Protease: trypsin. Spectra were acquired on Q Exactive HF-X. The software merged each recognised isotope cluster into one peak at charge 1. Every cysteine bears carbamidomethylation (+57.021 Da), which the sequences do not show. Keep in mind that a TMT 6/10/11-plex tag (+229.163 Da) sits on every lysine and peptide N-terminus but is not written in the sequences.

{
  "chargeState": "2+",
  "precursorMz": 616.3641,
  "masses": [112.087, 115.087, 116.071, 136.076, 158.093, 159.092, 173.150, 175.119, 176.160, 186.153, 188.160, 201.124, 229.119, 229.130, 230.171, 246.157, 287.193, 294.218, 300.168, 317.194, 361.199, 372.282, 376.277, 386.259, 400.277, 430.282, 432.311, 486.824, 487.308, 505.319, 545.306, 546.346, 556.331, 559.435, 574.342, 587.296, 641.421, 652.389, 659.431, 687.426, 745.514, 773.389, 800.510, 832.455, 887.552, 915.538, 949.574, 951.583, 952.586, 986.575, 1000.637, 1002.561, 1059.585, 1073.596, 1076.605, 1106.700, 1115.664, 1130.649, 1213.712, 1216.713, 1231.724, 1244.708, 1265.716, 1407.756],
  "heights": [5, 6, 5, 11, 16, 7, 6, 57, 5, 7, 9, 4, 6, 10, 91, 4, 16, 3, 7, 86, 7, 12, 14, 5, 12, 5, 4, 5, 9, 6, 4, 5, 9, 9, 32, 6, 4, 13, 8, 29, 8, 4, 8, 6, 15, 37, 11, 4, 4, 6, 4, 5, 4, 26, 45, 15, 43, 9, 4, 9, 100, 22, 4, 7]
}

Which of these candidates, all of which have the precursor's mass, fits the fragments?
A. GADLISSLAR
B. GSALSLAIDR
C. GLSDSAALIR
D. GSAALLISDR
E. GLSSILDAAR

E fits best. Matched ions (b and y): 4 for A, 2 for B, 5 for C, 2 for D and 13 for E.

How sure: confident
Annotated peaks:
- 175.119: y(1)
- 246.157: y(2)
- 317.194: y(3)
- 545.306: y(5)
- 832.455: y(8)
- 287.193: b(1)
- 400.277: b(2)
- 487.308: b(3)
- 574.342: b(4)
- 687.426: b(5)
- 800.510: b(6)
- 915.538: b(7)
- 986.575: b(8)
- 158.093: y(1)-NH3
- 229.130: y(2)-NH3
- 300.168: y(3)-NH3
- 556.331: b(4)-H2O
- 372.282: a(2)
- 546.346: a(4)
- 659.431: a(5)
- 1231.724: parent
- 112.087: imm. R-NH3
- 230.171: intact tag